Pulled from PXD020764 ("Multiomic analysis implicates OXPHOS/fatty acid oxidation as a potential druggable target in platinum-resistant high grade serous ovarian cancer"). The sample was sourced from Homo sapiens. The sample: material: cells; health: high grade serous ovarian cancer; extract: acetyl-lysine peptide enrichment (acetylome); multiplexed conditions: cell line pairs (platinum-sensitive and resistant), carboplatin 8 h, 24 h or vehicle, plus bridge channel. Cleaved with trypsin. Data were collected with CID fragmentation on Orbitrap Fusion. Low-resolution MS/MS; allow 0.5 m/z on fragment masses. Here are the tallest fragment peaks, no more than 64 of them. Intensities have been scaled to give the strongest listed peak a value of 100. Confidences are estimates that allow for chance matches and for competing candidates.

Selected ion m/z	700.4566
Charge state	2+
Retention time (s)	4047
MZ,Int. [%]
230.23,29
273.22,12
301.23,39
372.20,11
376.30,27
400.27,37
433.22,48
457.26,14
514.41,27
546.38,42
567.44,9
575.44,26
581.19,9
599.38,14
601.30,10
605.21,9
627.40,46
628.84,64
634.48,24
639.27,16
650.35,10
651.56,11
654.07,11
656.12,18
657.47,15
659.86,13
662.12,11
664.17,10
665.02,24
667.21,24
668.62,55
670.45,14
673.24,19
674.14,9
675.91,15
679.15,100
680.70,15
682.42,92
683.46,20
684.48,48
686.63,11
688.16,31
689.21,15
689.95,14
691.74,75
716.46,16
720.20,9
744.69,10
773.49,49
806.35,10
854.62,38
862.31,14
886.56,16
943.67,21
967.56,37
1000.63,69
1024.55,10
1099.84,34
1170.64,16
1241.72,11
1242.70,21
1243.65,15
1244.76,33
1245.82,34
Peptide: (tmt)-AVGGLGK(ac)LGK(tmt) - very high, 99%
Modified residues: a TMT 6/10/11-plex tag on the N-terminus, acetylation on K7 and a TMT 6/10/11-plex tag on K10
Formula: C58[13C]8H116N14[15N]2O16
Bond coverage: 9 of 9
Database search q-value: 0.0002
Source protein: Dermcidin (DCD, P81605)
Position in protein: 76-85
Protein's organism: Homo sapiens
Precursor neutral mass: 1398.899 Da
Peak identities: a1 (273.22); b1 (301.23); a2 (372.20); y1 (376.30); b2 (400.27); y2 (433.22); b3 (457.26); b4 (514.41); y3 (546.38); a5 (599.38); b5 (627.40); b6 (684.48); precursor-18^2 (691.74); y4 (716.46); y5 (773.49); b7 (854.62); y6 (886.56); y7 (943.67); b8 (967.56); y8 (1000.63); b9 (1024.55); y9 (1099.84)